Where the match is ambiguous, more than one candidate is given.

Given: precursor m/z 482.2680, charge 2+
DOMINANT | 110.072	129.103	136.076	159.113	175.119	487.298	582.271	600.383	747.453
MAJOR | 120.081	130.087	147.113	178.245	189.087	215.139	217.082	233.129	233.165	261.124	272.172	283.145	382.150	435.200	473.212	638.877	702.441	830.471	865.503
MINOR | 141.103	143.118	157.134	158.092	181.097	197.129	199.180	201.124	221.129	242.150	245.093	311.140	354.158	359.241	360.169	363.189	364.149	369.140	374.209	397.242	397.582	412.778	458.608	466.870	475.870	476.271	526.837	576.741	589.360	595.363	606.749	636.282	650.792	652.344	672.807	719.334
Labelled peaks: y1 +R (175.12), y3 +AL (359.24), y4 +Q (487.30), y5 +I (600.38), y6 +F (747.45), b2 +SE (217.08), b3 +F (364.15), y1-NH3 (158.09), a2 (189.09), Imm-F (120.08)
Match: SEFIQALR
Reliability: 0.99
Mods: none; Formula: C43H70N12O13; Mass error: +3.0 ppm; Intensity explained: 28%; Bonds covered: 5 of 7; Precursor neutral mass: 962.521 Da

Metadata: The sample material stems from Moorella thermoacetica ATCC 39073. Sample conditions: strain: ATCC 39073. Digestion of the proteins employed trypsin. Fragmentation by HCD; spectra measured on Orbitrap Fusion Lumos.